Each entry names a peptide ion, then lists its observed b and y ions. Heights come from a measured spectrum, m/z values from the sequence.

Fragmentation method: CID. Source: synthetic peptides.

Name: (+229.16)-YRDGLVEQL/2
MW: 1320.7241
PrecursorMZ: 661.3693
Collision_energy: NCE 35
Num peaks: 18
260.160 4 y2
361.195 2 b4 2+
389.203 2 y3
393.234 3 b1
417.737 6 b5 2+
467.271 16 b6 2+
488.271 2 y4
531.793 100 b7 2+
549.335 6 b2
595.822 77 b8 2+
601.356 1 y5
664.362 3 b3
721.383 2 b4
834.467 6 b5
929.505 3 y8
933.536 15 b6
1062.578 17 b7
1190.637 2 b8

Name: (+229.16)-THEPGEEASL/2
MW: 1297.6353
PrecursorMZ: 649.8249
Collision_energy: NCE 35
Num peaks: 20
219.134 2 y2
331.218 2 b1
376.200 1 b5 2+
419.214 1 y4
440.722 17 b6 2+
468.277 11 b2
484.720 7 y9 2+
505.243 56 b7 2+
540.762 100 b8 2+
548.256 1 y5
584.278 41 b9 2+
597.319 57 b3
605.278 2 y6
694.372 1 b4
702.330 34 y7
751.394 2 b5
831.373 3 y8
880.436 9 b6
1009.479 4 b7
1080.516 3 b8

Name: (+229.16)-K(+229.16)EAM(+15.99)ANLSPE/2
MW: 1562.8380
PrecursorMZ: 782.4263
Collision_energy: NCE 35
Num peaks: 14
245.113 6 y2
332.145 3 y3
503.294 2 b5 2+
560.315 13 b6 2+
587.428 3 b1
616.857 46 b7 2+
660.373 100 b8 2+
708.900 4 b9 2+
716.471 4 b2
934.543 1 b4
1005.580 2 b5
1119.623 2 b6
1232.707 6 b7
1319.739 16 b8

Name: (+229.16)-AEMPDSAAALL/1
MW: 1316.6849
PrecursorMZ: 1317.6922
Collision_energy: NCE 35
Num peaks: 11
430.250 9 b2
561.290 16 b3
658.343 1 b4
757.409 4 y8
773.370 43 b5
860.402 15 b6
888.450 2 y9
931.439 22 b7
1002.476 35 b8
1073.513 74 b9
1186.598 100 b10

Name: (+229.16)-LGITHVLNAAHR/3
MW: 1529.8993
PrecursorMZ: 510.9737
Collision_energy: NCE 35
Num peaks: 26
175.119 9 y1
312.178 5 y2
341.193 4 y6 2+
343.254 1 b1
376.237 100 b5 2+
383.215 13 y3
390.727 8 y7 2+
400.276 5 b2
425.771 89 b6 2+
454.252 17 y4
459.257 12 y8 2+
482.313 33 b7 2+
513.360 2 b3
539.335 21 b8 2+
566.323 3 y10 2+
568.295 47 y5
574.853 27 b9 2+
594.833 8 y11 2+
610.372 9 b10 2+
614.407 37 b4
678.901 25 b11 2+
681.379 89 y6
751.466 17 b5
780.448 34 y7
850.535 2 b6
917.506 1 y8

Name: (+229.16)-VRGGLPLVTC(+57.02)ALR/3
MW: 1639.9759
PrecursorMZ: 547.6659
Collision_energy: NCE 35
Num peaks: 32
175.119 17 y1
243.174 2 b2 2+
260.139 6 y4 2+
271.684 6 b3 2+
288.203 6 y2
300.195 13 b4 2+
310.663 2 y5 2+
356.737 27 b5 2+
359.240 13 y3
360.197 6 y6 2+
405.263 62 b6 2+
461.805 85 b7 2+
465.266 29 y8 2+
485.340 17 b2
511.340 81 b8 2+
519.271 90 y4
521.807 31 y9 2+
561.863 29 b9 2+
578.829 4 y11 2+
599.383 6 b4
620.318 94 y5
641.879 44 b10 2+
656.880 13 y12 2+
677.397 100 b11 2+
712.467 21 b5
719.387 71 y6
733.939 58 b12 2+
832.471 17 y7
922.604 19 b7
929.524 37 y8
1021.672 4 b8
1156.651 4 y11

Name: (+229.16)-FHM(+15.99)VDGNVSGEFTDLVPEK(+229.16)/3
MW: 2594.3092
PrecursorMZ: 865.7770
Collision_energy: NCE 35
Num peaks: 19
376.276 5 y1
377.239 1 b1
573.284 1 b8 2+
602.371 63 y3
645.311 1 b10 2+
701.440 8 y4
709.832 3 b11 2+
783.366 5 b12 2+
814.524 3 y5
833.890 10 b13 2+
875.428 1 b5
891.404 9 b14 2+
929.551 2 y6
947.946 31 b15 2+
997.480 100 b16 2+
1030.598 2 y7
1110.528 2 b18 2+
1145.561 1 b8
1177.667 1 y8

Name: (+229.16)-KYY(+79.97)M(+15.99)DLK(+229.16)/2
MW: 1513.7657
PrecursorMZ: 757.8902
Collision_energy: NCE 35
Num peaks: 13
358.265 1 b1
376.276 20 y1
489.360 100 y2
513.714 1 b5 2+
521.328 3 b2
570.256 1 b6 2+
604.387 4 y3
764.358 1 b3
911.394 2 b4
994.452 3 y5
1026.421 59 b5
1139.505 8 b6
1157.515 3 y6

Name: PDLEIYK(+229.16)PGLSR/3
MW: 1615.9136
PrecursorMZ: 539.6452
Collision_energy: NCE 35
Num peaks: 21
175.119 3 y1
213.087 19 b2
262.151 3 y2
326.171 12 b3
375.235 2 y3
432.257 6 y4
443.787 29 y6 2+
455.214 26 b4
525.319 76 y7 2+
529.309 100 y5
544.813 2 b7 2+
568.298 14 b5
581.861 39 y8 2+
593.339 5 b8 2+
621.850 5 b9 2+
646.382 56 y9 2+
678.392 2 b10 2+
702.924 46 y10 2+
721.908 11 b11 2+
731.361 27 b6
760.438 41 y11 2+

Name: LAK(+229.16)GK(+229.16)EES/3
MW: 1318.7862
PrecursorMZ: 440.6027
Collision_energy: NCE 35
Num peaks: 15
185.128 9 b2
235.092 2 y2
271.697 7 b3 2+
300.208 1 b4 2+
361.200 2 y4 2+
364.135 4 y3
478.836 31 b5 2+
542.386 13 b3
543.358 43 b6 2+
568.340 100 y6 2+
599.408 2 b4
603.858 14 y7 2+
607.879 9 b7 2+
721.393 1 y4
778.414 4 y5

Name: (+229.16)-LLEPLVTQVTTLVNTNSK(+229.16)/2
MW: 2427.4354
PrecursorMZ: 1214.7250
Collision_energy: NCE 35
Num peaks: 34
343.254 10 b1
376.276 31 y1
456.338 20 b2
463.308 4 y2
577.351 8 y3
585.381 98 b3
653.382 4 y10 2+
678.398 14 y4
767.936 6 y12 2+
792.441 55 y5
795.518 37 b5
874.012 2 y14 2+
891.510 35 y6
894.586 49 b6
922.538 6 y15 2+
995.634 20 b7
1004.594 18 y7
1043.601 4 y17 2+
1105.641 37 y8
1123.692 20 b8
1222.761 18 b9
1305.758 24 y10
1323.808 6 b10
1424.856 4 b11
1433.816 20 y11
1534.864 78 y12
1537.940 14 b12
1633.932 16 y13
1637.009 27 b13
1747.016 2 y14
1751.052 10 b14
1844.069 100 y15
1852.099 4 b15
1973.112 22 y16